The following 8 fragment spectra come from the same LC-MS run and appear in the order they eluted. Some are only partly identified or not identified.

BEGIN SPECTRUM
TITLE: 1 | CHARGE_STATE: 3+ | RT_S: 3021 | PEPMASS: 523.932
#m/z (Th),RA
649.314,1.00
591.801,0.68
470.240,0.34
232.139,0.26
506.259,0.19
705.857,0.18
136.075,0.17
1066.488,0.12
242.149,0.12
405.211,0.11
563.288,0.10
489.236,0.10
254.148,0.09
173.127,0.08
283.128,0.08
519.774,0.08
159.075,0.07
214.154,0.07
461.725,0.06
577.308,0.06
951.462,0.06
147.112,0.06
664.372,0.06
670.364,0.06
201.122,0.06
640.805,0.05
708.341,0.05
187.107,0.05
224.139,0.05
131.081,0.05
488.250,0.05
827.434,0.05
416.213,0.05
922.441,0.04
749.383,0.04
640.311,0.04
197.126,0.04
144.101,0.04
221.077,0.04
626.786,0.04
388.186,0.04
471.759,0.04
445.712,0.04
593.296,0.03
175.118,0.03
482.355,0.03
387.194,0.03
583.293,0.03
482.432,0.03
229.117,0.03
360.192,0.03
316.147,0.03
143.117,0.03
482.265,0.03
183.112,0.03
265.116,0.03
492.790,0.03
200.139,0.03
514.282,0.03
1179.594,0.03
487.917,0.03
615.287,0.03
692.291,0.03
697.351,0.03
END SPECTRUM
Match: ASIDGSVPGGRGPADGR via the M+1 peak 0.99
Mods: none | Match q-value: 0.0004 | Taxon: Enterocloster hominis
Explained peaks: 131.081 [a2]; 159.075 [b2]; 173.127 [internal SI-CO]; 175.118 [y1]; 183.112 [internal SI-H2O]; 187.107 [internal SV]; 197.126 [internal VP]; 201.122 [internal SI]; 229.117 [internal ID]; 232.139 [y2]; 254.148 [b3-H2O]; 316.147 [internal SID]; 461.725 [y10-NH3^2+]; 470.240 [y10^2+]; 519.774 [y11^2+]; 563.288 [y12^2+]; 583.293 [y13-NH3^2+]; 591.801 [y13^2+]; 640.311 [y14-H2O^2+]; 640.805 [y14-NH3^2+]; 649.314 [y14^2+]; 697.351 [y15-NH3^2+]; 705.857 [y15^2+]; 749.383 [y16^2+]; 922.441 [y10-NH3]

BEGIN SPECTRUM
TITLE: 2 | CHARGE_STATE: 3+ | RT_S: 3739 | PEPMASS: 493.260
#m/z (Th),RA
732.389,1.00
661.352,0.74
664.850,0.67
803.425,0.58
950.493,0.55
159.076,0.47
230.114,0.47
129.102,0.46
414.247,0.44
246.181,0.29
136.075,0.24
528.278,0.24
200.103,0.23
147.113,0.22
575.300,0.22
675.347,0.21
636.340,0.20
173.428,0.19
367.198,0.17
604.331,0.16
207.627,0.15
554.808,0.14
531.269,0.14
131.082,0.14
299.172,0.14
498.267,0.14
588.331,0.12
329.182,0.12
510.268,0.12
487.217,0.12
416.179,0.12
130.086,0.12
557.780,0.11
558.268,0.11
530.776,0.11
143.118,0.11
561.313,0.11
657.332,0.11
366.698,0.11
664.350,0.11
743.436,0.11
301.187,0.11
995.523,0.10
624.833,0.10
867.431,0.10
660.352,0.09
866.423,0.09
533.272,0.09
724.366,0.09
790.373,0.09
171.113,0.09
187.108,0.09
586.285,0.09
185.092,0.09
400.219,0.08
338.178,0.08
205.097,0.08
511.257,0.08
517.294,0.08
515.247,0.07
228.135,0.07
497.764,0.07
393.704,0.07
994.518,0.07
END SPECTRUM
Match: TGAVAQFAAGGK[+58.0055]DVK 0.70
Explained peaks: 129.102 [y1-H2O]; 130.086 [y1-NH3]; 131.082 [a2]; 143.118 [internal AV-CO]; 147.113 [y1]; 159.076 [b2]; 171.113 [internal AV]; 200.103 [internal AQ]; 228.135 [internal GAV]; 230.114 [b3]; 246.181 [y2]; 299.172 [internal VAQ]; 301.187 [a4]; 329.182 [b4]; 366.698 [y7^2+]; 393.704 [y8-NH3^2+]; 400.219 [b5]; 416.179 [internal GGK[+58.0055]D]; 510.268 [b6-H2O]; 511.257 [b6-NH3]; 528.278 [b6]; 530.776 [y10-H2O^2+]; 531.269 [y10-NH3^2+]; 575.300 [y11^2+]; 604.331 [y5]; 624.833 [y12^2+]; 657.332 [b7-H2O]; 660.352 [y13^2+]; 661.352 [y6]; 675.347 [b7]; 732.389 [y7]; 803.425 [y8]; 950.493 [y9]

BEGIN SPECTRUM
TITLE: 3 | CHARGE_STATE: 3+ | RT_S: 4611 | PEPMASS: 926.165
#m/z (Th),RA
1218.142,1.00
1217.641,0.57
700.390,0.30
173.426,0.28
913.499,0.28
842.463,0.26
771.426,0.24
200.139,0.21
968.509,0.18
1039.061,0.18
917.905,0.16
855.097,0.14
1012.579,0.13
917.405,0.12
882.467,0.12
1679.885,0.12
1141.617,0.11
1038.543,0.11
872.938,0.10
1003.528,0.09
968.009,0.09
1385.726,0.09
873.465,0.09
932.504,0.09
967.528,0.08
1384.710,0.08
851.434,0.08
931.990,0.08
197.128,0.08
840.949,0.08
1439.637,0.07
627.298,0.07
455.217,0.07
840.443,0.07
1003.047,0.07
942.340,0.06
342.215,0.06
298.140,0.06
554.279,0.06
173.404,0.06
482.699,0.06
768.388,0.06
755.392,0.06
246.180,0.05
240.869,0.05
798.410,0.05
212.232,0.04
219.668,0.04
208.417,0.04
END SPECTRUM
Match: AAAKPAEETVKPVVNEEVAAAPVEEVK via the M+1 peak 0.90
Mods: none | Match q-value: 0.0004 | Taxon: Enterocloster hominis
Explained peaks: 197.128 [internal PV]; 200.139 [internal AK]; 246.180 [y2]; 298.140 [internal PAE]; 342.215 [b4]; 455.217 [internal PVEE]; 554.279 [internal PVEEV]; 627.298 [internal PAEETV]; 700.390 [y6]; 768.388 [b8]; 771.426 [y7]; 840.443 [y16^2+]; 840.949 [y16^2+ iso1]; 842.463 [y8]; 851.434 [b9-H2O]; 873.465 [b17-H2O^2+]; 882.467 [b17^2+]; 913.499 [y9]; 931.990 [b18^2+]; 967.528 [b19^2+]; 968.509 [b10]; 1003.047 [b20^2+]; 1012.579 [y10]; 1038.543 [b21^2+]; 1141.617 [y11]; 1217.641 [y23^2+]; 1218.142 [y23^2+ iso1]; 1384.710 [y13]; 1679.885 [y16]

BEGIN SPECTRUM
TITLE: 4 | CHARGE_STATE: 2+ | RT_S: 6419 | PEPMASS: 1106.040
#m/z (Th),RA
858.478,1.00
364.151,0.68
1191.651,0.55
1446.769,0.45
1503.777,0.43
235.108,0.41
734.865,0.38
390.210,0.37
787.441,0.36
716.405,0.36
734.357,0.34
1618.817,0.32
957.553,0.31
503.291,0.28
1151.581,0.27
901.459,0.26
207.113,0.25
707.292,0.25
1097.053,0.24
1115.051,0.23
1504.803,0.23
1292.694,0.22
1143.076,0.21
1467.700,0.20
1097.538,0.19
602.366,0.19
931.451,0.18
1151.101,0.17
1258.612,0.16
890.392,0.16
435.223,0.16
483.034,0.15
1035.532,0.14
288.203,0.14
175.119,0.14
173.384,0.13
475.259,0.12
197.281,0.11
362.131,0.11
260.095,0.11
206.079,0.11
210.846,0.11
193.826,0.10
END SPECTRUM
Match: YAEVEDGPGTSFVAANVINTR via the M+1 peak 0.99
Mods: none | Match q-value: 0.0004 | Taxon: Enterocloster hominis
Explained peaks: 175.119 [y1]; 207.113 [a2]; 235.108 [b2]; 364.151 [b3]; 390.210 [y3]; 435.223 [internal TSFV]; 503.291 [y4]; 602.366 [y5]; 707.292 [b6]; 716.405 [y6]; 787.441 [y7]; 858.478 [y8]; 957.553 [y9]; 1191.651 [y11]; 1292.694 [y12]; 1446.769 [y14]; 1503.777 [y15]; 1618.817 [y16]

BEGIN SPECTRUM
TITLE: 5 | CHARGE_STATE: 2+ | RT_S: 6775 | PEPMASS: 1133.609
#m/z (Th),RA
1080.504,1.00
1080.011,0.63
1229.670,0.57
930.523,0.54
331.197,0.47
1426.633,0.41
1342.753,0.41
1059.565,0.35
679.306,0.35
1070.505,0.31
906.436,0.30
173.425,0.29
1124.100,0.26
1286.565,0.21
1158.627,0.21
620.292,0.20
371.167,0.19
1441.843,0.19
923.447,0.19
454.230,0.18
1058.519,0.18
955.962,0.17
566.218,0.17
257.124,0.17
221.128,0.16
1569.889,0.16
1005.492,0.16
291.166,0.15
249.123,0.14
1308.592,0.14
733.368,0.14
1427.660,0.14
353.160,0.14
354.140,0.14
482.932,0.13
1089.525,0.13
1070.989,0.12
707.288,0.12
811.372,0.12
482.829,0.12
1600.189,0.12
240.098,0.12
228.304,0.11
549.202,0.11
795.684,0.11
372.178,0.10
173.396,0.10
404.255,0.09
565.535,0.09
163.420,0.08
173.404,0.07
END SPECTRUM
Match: QQNPDIQVIAVEPATSAVLSGK via the M+1 peak 0.99
Mods: none | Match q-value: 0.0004 | Taxon: Enterocloster hominis
Explained peaks: 240.098 [b2-NH3]; 257.124 [b2]; 291.166 [y3]; 353.160 [b3-H2O]; 354.140 [b3-NH3]; 371.167 [b3]; 404.255 [y4]; 454.230 [internal PDIQ]; 566.218 [b5-NH3]; 679.306 [b6-NH3]; 906.436 [b8-NH3]; 923.447 [b8]; 930.523 [y10]; 1059.565 [y11]; 1124.100 [p-H2O^2+]; 1158.627 [y12]; 1229.670 [y13]; 1342.753 [y14]; 1569.889 [y16]

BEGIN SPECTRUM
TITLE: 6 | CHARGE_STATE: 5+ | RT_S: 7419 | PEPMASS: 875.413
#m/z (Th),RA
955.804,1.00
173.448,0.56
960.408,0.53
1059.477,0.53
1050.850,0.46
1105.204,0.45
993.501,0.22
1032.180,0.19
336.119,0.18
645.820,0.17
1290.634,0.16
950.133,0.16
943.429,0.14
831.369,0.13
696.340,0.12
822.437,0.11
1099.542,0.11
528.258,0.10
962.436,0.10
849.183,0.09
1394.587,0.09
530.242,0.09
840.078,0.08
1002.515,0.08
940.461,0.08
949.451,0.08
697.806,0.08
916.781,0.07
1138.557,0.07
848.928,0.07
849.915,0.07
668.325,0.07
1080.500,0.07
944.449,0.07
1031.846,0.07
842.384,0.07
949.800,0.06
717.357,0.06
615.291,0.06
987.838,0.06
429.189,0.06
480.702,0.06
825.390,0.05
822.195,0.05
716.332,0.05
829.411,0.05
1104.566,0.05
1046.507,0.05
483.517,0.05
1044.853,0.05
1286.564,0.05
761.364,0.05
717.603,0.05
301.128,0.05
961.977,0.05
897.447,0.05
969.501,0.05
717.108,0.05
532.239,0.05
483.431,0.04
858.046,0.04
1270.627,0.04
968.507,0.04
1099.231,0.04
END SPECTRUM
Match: YHQVSTDEVYGDLPLDRPELFFTEETPLHTSSPYSSSK via the M+1 peak 0.90
Mods: none | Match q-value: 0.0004 | Taxon: [Clostridium] asparagiforme
Explained peaks: 301.128 [b2]; 336.119 [internal YGD]; 429.189 [b3]; 480.702 [b8^2+]; 528.258 [b4]; 530.242 [b9^2+]; 532.239 [y10-NH3^2+]; 615.291 [b5]; 645.820 [y12^2+]; 668.325 [y6]; 696.340 [y13^2+]; 697.806 [b12^2+]; 716.332 [b6]; 825.390 [y15^2+]; 831.369 [b7]; 842.384 [y8]; 943.429 [y9]; 949.451 [y17^2+]; 955.804 [y25^3+]; 960.408 [b8]; 993.501 [y26^3+]; 1031.846 [y27^3+]; 1032.180 [y27^3+ iso1]; 1050.850 [y28^3+]; 1059.477 [b9]; 1080.500 [y10]; 1105.204 [y29^3+]; 1270.627 [y22^2+]; 1290.634 [y12]; 1394.587 [b12]

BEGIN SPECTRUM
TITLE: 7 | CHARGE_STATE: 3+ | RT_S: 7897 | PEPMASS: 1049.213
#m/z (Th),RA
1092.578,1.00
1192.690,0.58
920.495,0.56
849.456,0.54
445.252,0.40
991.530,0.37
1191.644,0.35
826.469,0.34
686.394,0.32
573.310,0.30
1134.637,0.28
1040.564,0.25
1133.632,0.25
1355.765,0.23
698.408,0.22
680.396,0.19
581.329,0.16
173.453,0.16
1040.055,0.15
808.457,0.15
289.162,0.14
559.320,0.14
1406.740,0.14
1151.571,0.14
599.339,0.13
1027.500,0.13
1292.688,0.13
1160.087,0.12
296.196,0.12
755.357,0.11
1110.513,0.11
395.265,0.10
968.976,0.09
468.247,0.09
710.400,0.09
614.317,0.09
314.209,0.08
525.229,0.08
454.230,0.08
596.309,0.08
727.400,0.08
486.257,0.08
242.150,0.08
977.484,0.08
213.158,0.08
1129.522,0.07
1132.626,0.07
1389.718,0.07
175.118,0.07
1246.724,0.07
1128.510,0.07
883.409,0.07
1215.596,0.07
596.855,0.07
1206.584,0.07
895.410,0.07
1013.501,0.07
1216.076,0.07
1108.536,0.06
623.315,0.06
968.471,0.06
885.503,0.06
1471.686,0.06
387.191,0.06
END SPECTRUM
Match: IVTVGEVQPLQDSVDSANTVTAAYLQGVNR via the M+1 peak 0.99
Mods: none | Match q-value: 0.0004 | Taxon: Enterocloster citroniae
Explained peaks: 175.118 [y1]; 213.158 [b2]; 242.150 [internal LQ]; 289.162 [y2]; 296.196 [b3-H2O]; 314.209 [b3]; 395.265 [b4-H2O]; 445.252 [y4]; 454.230 [internal EVQP]; 573.310 [y5]; 581.329 [b6-H2O]; 599.339 [b6]; 680.396 [b7-H2O]; 686.394 [y6]; 698.408 [b7]; 808.457 [b8-H2O]; 826.469 [b8]; 849.456 [y7]; 920.495 [y8]; 991.530 [y9]; 1092.578 [y10]; 1151.571 [y22-NH3^2+]; 1160.087 [y22^2+]; 1191.644 [y11]; 1215.596 [y23-NH3^2+]; 1292.688 [y12]; 1389.718 [y13-NH3]; 1406.740 [y13]

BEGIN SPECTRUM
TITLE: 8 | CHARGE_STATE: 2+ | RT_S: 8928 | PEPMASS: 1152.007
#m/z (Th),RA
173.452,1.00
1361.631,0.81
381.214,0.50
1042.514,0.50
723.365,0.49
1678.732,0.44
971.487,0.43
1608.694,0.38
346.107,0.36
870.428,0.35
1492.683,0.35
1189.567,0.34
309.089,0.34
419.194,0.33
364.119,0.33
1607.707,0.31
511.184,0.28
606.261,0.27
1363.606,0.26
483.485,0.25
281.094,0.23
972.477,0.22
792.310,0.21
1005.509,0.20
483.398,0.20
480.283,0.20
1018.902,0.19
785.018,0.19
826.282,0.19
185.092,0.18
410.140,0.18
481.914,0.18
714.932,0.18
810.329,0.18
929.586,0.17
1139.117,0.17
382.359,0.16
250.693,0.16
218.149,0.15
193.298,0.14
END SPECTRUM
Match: TTC[+58.0055]FLADMGDFATFNEVYAK via the M+1 peak 0.90
Taxon: Enterocloster hominis
Explained peaks: 185.092 [b2-H2O]; 218.149 [y2]; 281.094 [internal C[+58.0055]F-CO]; 309.089 [internal C[+58.0055]F]; 346.107 [b3-H2O]; 364.119 [b3]; 381.214 [y3]; 410.140 [internal TC[+58.0055]F]; 480.283 [y4]; 511.184 [b4]; 606.261 [b5-H2O]; 723.365 [y6]; 792.310 [b7-H2O]; 810.329 [b7]; 870.428 [y7]; 971.487 [y8]; 1042.514 [y9]; 1189.567 [y10]; 1361.631 [y12]; 1492.683 [y13]; 1607.707 [y14]; 1678.732 [y15]

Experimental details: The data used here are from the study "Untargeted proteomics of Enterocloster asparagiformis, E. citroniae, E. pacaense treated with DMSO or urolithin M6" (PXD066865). Protein digestion was performed with trypsin. Spectrometer: Orbitrap Fusion.